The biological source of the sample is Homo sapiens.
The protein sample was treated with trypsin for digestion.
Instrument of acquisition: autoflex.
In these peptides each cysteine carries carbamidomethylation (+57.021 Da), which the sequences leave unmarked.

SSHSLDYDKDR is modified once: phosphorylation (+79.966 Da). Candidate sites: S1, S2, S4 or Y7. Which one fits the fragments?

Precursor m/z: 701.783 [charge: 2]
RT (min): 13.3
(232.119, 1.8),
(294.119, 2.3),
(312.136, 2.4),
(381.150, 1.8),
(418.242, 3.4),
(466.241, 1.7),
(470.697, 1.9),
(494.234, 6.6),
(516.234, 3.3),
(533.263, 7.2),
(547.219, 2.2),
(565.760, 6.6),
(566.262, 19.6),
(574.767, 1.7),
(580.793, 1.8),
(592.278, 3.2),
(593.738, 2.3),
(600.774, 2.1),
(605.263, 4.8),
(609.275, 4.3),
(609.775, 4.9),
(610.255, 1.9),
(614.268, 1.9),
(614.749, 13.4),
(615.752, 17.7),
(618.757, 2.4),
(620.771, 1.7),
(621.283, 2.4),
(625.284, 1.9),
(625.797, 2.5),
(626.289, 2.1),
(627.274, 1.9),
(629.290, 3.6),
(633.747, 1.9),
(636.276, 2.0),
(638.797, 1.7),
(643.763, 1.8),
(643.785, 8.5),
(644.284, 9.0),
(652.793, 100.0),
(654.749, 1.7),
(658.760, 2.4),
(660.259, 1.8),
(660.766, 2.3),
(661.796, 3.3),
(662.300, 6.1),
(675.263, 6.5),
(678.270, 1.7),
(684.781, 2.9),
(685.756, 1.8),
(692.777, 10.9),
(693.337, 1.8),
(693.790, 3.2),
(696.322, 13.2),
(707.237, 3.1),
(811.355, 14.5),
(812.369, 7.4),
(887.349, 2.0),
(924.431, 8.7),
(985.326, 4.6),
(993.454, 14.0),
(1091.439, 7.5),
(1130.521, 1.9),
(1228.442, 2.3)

Placement on S4 fits b3 at 312.136, y9²⁺ at 614.749 and y8 at 1091.439; placement on S2 does not. Ion(s) b3 at 312.136, y9²⁺ at 614.749 and y8 at 1091.439: match for S4, no match for S1. Looking at y5 at 696.322, y6 at 811.355 and y7 at 924.431, the match is with S4, not with Y7. The site turns out to be S4: SSHS(+79.97)LDYDKDR.

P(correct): 0.99
Assigned peaks: 294.119 -> b3-H2O, 312.136 -> b3, 381.150 -> b4-H3PO4, 418.242 -> y3, 494.234 -> b5-H3PO4, 516.234 -> y4-NH3, 533.263 -> y4, 565.760 -> y9-H3PO4²⁺, 609.275 -> y10-H3PO4²⁺, 609.775 -> y10-H3PO4²⁺ 13C, 614.749 -> y9²⁺, 652.793 -> precursor-H3PO4²⁺, 692.777 -> precursor-H2O²⁺, 696.322 -> y5, 707.237 -> b6, 811.355 -> y6, 887.349 -> b8-H3PO4, 924.431 -> y7, 985.326 -> b8, 993.454 -> y8-H3PO4, 1091.439 -> y8, 1130.521 -> y9-H3PO4, 1228.442 -> b10